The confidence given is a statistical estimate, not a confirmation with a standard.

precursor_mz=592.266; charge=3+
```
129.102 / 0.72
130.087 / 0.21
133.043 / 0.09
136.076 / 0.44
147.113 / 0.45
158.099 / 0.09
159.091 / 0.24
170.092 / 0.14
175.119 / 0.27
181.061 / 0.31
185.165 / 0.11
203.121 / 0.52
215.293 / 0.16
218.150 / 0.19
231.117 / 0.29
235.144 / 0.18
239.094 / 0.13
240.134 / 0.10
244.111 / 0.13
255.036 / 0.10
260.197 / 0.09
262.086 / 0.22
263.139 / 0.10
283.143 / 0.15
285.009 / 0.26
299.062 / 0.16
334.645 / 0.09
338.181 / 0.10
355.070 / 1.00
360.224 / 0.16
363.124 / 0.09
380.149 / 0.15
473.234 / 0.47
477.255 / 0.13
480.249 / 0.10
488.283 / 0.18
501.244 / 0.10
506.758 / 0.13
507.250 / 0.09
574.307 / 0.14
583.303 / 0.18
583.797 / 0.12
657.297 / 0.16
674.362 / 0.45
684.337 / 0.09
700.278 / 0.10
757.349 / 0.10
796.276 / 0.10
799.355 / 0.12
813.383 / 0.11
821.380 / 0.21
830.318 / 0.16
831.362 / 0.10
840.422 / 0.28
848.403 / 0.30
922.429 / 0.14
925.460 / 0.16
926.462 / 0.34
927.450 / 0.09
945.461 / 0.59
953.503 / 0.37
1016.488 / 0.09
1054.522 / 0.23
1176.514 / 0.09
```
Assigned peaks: 147.113 y(1) +K | 360.224 y(3) +NV | 488.283 y(4) +Q | 674.362 y(5) +W | 848.403 y(6) +C(pam) | 945.461 y(7) +P | 473.234 y(7) 2+ | 1016.488 y(8) +A | 657.297 y(10) 2+ +HC(cam) | 757.349 y(12) 2+ +TV | 262.086 b(2) +NM(ox) | 380.149 b(6) 2+ | 129.102 y(1)-H2O | 130.087 y(1)-NH3 | 338.181 int TVH | 799.355 int PC(pam)WQNV | 133.043 imm(C(cam)) | 159.091 imm(W)
Proposed peptide: NM(ox)TVHC(cam)APC(pam)WQNVK
Match probability: 90%
Modified residues: oxidation on M2, carbamidomethylation on C6 and propionamide on C9
Molecular formula: C74H115N23O22S3
Theoretical neutral mass: 1773.7749 Da
Backbone bonds with an ion: 9 of 13
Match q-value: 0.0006
Protein's organism: Ectocarpus siliculosus
Measured neutral mass: 1773.776 Da

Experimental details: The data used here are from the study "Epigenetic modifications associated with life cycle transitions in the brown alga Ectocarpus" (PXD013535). Sample origin: Ectocarpus siliculosus. Experimental condition: strain: Ec32; material: histones from isolated nuclei; extract: acid-extracted histones, SDS-PAGE gel band, protease digest. The peptides result from digestion with trypsin. Fragmentation by HCD; spectra measured on Q Exactive HF-X.